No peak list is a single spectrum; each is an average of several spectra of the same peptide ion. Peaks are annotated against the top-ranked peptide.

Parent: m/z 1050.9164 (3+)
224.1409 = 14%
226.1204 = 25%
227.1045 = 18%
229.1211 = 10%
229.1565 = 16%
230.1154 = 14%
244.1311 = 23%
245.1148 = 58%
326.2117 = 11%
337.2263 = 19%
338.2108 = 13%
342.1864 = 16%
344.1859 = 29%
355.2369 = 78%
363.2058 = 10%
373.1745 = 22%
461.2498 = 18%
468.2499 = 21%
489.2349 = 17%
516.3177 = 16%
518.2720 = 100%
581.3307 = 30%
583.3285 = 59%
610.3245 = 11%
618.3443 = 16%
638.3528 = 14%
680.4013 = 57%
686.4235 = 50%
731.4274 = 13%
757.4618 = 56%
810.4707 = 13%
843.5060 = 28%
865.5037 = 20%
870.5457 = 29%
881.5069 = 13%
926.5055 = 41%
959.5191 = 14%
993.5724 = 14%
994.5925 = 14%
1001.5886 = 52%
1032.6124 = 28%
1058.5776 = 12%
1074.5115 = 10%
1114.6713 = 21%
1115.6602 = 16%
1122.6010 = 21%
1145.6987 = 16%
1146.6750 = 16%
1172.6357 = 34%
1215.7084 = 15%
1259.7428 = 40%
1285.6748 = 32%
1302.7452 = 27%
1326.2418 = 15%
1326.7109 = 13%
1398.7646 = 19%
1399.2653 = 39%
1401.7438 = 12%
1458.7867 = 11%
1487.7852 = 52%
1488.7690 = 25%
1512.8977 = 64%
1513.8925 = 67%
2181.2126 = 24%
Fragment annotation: b2-H2O at 224.1409, b3-H2O at 337.2263, b3-NH3 at 338.2108, int(PMI) at 342.1864, b3 at 355.2369, int(PIYD) at 489.2349, y4 at 516.3177, y6 at 686.4235, y7 at 757.4618, y8 at 870.5457, b16-H2O++ at 959.5191, y9 at 1001.5886, y10 at 1114.6713, y10 13C at 1115.6602, y12 at 1302.7452, y24++ at 1398.7646, y24++ 13C at 1399.2653, b12-NH3 at 1458.7867, y14 at 1512.8977, y14 13C at 1513.8925
Ranked matches:
1. QLLPIYDKPMIYYPLSTLMLAGIRDIL	probable
PTMs: none
Bond coverage: 9 of 26
Source protein: Glucose-1-phosphate thymidylyltransferase 1 (rfbA, P37744)
Location: 27-53
Organism: Escherichia coli
Residues whose order the peaks leave open: Q1-L3, P4-Y13, P14-L15, S16-T17, G22-I23, R24-L27

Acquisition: Organism of origin: Escherichia coli. Ion dissociation was performed by HCD.